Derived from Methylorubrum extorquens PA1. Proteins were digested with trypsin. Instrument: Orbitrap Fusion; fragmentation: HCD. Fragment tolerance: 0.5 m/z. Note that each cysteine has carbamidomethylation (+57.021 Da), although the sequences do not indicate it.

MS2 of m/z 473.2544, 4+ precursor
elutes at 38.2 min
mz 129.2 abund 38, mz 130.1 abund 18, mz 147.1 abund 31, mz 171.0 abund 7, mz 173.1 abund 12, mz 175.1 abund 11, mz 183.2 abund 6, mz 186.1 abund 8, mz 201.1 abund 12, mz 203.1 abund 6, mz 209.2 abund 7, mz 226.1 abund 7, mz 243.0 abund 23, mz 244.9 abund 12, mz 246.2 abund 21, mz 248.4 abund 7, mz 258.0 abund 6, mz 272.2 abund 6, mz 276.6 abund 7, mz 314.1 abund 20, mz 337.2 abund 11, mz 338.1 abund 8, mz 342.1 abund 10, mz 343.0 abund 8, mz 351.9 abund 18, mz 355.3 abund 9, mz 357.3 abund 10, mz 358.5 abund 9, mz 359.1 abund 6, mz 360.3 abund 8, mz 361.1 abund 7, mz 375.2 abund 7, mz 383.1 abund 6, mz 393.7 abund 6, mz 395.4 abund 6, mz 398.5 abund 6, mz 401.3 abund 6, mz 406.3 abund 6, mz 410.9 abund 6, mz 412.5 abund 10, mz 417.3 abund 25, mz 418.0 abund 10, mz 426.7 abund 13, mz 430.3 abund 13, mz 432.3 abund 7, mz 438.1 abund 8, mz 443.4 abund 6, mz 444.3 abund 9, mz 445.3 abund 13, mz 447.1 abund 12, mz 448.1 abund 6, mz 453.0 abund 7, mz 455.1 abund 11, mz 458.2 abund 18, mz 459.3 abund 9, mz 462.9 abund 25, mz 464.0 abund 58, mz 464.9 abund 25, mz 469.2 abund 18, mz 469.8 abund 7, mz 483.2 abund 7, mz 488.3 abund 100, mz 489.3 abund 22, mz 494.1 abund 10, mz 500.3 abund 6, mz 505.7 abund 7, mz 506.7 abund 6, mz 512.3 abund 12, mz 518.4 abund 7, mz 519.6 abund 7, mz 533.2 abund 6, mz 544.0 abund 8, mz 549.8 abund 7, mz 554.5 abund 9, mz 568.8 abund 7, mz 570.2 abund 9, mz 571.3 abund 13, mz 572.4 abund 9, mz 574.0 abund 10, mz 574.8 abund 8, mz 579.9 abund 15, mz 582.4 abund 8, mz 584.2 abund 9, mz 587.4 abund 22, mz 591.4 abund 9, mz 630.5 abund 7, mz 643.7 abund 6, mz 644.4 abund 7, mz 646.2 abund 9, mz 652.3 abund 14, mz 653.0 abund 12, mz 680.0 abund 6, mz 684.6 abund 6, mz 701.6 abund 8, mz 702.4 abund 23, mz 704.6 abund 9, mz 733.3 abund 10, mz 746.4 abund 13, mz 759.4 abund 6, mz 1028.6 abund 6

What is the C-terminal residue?
Lysine [K].

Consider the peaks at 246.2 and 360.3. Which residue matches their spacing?
Gap: 114.1 | Match: asparagine (N) | Residue mass: 114.0

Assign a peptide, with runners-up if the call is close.
SSTTDKIKGAANEVAGNVK, probability 0.99

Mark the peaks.
y1-H2O (129.2) | y1 (147.1) | b2 (175.1) | y4++ (209.2) | y2 (246.2) | y3 (360.3) | y4 (417.3) | y5 (488.3) | y5 isotope (489.3) | y6 (587.4) | b13++ (652.3) | b7 (733.3)